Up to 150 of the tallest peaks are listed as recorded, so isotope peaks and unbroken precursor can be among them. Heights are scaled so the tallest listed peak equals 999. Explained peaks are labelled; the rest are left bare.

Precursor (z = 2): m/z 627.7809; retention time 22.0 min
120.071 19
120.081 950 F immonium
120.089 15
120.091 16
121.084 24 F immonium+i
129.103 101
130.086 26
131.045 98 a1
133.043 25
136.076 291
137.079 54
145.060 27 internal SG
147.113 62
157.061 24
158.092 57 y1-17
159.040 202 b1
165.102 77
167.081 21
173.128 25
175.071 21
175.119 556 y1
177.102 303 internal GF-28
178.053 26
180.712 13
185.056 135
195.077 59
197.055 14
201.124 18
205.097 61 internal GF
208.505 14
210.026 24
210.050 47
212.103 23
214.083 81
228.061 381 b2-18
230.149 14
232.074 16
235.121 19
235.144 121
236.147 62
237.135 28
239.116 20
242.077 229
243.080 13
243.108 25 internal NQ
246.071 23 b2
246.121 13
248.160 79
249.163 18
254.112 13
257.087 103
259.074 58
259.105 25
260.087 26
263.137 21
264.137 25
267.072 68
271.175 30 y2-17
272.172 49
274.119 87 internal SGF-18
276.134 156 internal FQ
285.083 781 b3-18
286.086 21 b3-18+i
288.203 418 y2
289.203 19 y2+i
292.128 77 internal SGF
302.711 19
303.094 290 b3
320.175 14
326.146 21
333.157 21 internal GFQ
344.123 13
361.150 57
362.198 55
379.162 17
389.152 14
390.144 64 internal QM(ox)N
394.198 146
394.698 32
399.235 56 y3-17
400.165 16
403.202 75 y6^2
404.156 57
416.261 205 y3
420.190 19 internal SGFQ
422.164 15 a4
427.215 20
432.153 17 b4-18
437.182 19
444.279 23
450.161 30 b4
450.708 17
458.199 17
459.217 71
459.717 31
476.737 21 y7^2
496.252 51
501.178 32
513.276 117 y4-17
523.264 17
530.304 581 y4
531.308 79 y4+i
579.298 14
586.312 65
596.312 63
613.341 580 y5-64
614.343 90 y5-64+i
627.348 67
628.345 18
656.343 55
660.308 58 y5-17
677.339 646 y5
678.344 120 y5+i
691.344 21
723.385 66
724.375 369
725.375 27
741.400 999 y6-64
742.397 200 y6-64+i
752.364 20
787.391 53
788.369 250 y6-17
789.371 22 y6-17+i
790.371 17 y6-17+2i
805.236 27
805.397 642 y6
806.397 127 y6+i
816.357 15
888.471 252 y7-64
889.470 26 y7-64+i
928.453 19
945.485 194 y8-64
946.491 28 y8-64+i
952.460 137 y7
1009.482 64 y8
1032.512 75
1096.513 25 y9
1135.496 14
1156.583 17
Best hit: (carb)-DSGFQM(ox)NQLR
Estimated confidence: very likely
Could also be: none close
Modified residues: carbamylation on the N-terminus and oxidation on M6 | Mass error: +1.1 ppm | Explained intensity: 72% | Backbone bonds with an ion: 9 of 9 | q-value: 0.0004 | Protein match: Serotransferrin (TF, P02787) | Protein positions: 123-132 | Measured neutral mass: 1253.547 Da | Order not fixed by the main ion series: none

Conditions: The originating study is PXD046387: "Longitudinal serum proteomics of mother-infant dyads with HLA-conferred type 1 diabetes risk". The material is from Homo sapiens. The sample: material: serum; clinical group: HLA-conferred type 1 diabetes risk. enzyme=trypsin. Fragmentation: HCD; instrument: Q Exactive HF.